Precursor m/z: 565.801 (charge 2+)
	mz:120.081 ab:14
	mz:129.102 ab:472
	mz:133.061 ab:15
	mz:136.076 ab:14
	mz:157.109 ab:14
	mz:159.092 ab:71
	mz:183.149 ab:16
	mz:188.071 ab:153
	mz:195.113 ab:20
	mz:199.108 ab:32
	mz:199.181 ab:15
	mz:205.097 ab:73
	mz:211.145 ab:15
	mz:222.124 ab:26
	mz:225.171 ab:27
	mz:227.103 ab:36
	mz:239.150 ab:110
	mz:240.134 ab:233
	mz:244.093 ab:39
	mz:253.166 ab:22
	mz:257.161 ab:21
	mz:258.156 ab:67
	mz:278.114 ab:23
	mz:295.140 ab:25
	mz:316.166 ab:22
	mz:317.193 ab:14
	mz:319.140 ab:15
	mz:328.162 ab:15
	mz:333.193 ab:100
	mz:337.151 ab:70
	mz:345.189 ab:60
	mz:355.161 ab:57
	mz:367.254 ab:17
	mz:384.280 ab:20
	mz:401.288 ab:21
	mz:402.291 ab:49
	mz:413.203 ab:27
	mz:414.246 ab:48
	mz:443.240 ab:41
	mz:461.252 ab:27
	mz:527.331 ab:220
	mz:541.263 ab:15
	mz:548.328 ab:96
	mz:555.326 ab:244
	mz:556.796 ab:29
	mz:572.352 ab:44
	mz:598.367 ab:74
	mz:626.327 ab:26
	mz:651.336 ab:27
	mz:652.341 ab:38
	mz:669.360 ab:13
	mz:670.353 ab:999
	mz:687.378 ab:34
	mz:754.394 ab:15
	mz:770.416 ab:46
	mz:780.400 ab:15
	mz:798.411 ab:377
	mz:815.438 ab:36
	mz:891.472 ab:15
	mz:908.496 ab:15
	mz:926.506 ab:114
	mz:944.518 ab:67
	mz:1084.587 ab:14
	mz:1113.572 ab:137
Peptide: TRSPIDQKW (near certain)
Elemental formula: C50H79N15O15
Theoretical neutral mass: 1129.5880 Da
Matched intensity: 56%
Backbone bonds with an ion: 6 of 8
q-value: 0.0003
Source protein: Probable methylmalonyl-CoA mutase, mitochondrial (mmcm-1, Q23381)
Protein positions: 24-32
Order not shown by the fragments: T1-R2, P4-I5
Interpreted peaks: 159.092 is W immonium; 183.149 is PI-CO internal; 205.097 is y(1); 211.145 is PI internal; 244.093 is DQ internal; 257.161 is QK internal; 258.156 is b(2); 316.166 is y(2)-NH3; 317.193 is a(3); 328.162 is b(3)-NH3; 333.193 is y(2); 345.189 is b(3); 413.203 is SPID internal; 443.240 is y(3)-H2O; 461.252 is y(3); 527.331 is a(5); 555.326 is b(5); 556.796 is precursor-H2O++; 652.341 is b(6)-H2O; 670.353 is b(6); 770.416 is a(7); 780.400 is b(7)-H2O; 798.411 is b(7); 908.496 is b(8)-H2O; 926.506 is b(8)

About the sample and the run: organism=Caenorhabditis elegans. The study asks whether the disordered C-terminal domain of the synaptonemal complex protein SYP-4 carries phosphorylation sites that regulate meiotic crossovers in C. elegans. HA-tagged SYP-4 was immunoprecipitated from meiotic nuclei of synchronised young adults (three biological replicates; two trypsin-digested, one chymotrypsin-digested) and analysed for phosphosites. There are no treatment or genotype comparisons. Sample details: strain: syp-4::ha(ie29); gfp::cosa-1(meIs8); genotype: HA-tagged SYP-4, GFP-tagged COSA-1; material: meiotic nuclei from germline; time: young adult (48 hours after L1); medium: peptone-enriched nematode growth medium with E. coli OP50; treatment: bait: anti-HA antibody (SYP-4::HA); extract: anti-HA immunoprecipitation, in-gel digestion. Digestion enzyme: chymotrypsin.